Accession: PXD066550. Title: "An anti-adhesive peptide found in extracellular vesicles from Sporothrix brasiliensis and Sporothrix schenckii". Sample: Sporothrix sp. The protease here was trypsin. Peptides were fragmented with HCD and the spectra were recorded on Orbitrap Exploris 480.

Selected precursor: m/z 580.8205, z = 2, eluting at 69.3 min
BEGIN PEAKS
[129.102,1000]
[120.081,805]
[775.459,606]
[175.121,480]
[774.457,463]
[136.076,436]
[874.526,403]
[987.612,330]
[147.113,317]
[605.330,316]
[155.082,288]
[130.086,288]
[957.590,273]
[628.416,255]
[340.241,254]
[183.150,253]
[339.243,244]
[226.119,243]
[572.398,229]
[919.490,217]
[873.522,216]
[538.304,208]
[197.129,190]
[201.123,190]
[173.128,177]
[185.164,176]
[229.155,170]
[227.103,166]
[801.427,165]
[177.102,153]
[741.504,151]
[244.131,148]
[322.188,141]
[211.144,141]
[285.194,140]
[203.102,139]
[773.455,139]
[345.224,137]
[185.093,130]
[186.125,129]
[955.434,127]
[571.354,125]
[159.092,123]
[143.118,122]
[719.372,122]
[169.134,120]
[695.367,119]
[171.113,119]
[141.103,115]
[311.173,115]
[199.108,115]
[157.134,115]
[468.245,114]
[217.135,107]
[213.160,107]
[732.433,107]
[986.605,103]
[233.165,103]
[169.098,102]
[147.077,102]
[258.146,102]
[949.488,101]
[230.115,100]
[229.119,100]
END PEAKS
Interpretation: AGISLNPN(+0.98)FVK
Assignment confidence: favoured
Neutral mass: 1159.626 Da
Peaks accounted for: 120.081 imm(F) | 129.102 y1-H2O | 130.086 y1-NH3 | 147.113 y1 | 229.155 y2-NH3 | 311.173 b4-H2O | 538.304 b6-H2O | 605.330 y5 | 719.372 y6 | 919.490 y8